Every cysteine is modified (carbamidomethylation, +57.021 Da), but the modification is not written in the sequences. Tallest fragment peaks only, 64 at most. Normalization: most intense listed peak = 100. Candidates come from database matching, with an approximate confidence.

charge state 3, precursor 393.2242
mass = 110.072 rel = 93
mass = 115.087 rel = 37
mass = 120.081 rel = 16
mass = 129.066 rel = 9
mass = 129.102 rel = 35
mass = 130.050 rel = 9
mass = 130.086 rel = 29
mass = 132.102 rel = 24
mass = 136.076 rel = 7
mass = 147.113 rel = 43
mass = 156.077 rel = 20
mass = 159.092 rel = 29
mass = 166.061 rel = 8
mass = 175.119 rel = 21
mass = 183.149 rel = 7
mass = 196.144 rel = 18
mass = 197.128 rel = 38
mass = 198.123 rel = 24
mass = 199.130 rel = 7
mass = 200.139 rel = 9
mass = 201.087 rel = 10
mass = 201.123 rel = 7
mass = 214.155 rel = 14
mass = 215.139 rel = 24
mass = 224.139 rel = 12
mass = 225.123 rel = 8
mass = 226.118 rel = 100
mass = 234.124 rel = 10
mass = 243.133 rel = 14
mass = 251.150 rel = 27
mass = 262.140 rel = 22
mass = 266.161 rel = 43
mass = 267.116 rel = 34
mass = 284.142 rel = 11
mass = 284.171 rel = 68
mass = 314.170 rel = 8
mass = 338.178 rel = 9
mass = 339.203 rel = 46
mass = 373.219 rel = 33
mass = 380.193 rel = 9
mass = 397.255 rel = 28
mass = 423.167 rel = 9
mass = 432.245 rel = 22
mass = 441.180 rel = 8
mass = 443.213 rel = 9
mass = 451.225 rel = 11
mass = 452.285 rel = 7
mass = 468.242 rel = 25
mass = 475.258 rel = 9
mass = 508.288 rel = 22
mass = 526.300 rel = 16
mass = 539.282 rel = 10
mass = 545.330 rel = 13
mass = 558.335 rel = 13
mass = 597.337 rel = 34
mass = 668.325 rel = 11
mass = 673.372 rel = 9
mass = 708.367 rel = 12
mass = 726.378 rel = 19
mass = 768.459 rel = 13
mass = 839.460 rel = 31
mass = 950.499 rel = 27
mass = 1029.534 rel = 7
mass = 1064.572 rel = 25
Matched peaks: y1 +K at 147.113, y2 +H at 284.171, y3 +I at 397.255, y3 2+ at 199.130, y4 +E at 526.300, y5 +A at 597.337, y6 +E at 726.378, y7 +L at 839.460, y9 +PQ at 1064.572, b3 +IPQ at 339.203, b4 +L at 452.285, y1-H2O at 129.102, y1-NH3 at 130.086, y2-H2O at 266.161, y4-H2O at 508.288, y6-H2O at 708.367, y8-NH3 at 950.499, y8-H2O 2+ at 475.258, a2 at 183.149, internal LEA at 314.170, internal EIH at 380.193, internal LEAE at 443.213, internal PQLE at 468.242, internal PQLEA at 539.282, internal PQLEAE at 668.325, immonium H at 110.072
Best candidate: IPQLEAEIHK
Estimated probability: 99%
Next best: nothing close
Modified residues: none; Elemental formula: C53H88N14O16; Precursor error: +0.4 ppm; Explained intensity: 49%; Bonds covered: 8 of 9; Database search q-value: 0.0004; Precursor neutral mass: 1176.651 Da

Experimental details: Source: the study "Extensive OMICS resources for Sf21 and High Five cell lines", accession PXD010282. The study's record names Spodoptera frugiperda and Trichoplusia ni. The sample: strain: Sf21; material: cells; extract: tryptic peptides, high pH reversed-phase prefractionated; method: MaxQuant Andromeda peak list, HCD FTMS. The protease used was trypsin. The peak lists were processed by MaxQuant, which moves fragments of known charge to their 1+ m/z.